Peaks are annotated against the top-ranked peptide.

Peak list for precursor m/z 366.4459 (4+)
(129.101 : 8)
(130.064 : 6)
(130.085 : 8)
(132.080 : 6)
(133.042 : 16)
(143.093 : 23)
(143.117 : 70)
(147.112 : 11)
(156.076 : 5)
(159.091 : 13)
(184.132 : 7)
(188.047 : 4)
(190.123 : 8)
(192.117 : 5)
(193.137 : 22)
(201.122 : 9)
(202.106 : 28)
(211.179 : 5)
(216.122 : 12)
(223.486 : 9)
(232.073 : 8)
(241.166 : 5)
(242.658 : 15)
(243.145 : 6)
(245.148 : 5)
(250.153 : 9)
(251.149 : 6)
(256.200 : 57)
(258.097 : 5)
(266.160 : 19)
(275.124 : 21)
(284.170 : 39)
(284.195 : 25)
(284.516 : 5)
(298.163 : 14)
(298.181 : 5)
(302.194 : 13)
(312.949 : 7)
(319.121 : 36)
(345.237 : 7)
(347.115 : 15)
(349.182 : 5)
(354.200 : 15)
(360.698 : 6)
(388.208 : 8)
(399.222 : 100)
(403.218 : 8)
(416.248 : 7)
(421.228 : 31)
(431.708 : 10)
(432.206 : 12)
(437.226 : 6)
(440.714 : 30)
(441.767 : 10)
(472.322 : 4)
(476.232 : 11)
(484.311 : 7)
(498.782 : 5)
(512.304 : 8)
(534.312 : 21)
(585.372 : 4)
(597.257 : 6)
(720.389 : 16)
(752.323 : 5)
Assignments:
* 147.112 = y1 +K
* 284.170 = y2 +H
* 421.228 = y3 +H
* 534.312 = y4 +I
* 720.389 = y5 +W
* 360.698 = y5^2+
* 440.714 = y6^2+ +C(cam)
* 476.232 = y7^2+ +A
* 284.195 = b2 +(cam)-LL
* 399.222 = b3 +D
* 512.304 = b4 +I
* 129.101 = y1-H2O
* 130.085 = y1-NH3
* 266.160 = y2-H2O
* 403.218 = y3-H2O
* 143.117 = a1
* 256.200 = a2
* 484.311 = a4
* 232.073 = internal AC(cam)
* 251.149 = internal IH
* 275.124 = internal HH
* 319.121 = internal C(cam)W-CO
* 347.115 = internal C(cam)W
* 388.208 = internal IHH
* 437.226 = internal WIH
* 597.257 = internal C(cam)WIH
* 133.042 = imm. C(cam)
* 159.091 = imm. W
Ranking:
1. (cam)-LLDIAC(cam)WIHHK - medium
Observed mass: 1461.754 Da

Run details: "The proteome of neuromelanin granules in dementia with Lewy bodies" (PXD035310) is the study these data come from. The sample was sourced from Homo sapiens. The protease here was trypsin. Acquired on Orbitrap Fusion Lumos with HCD.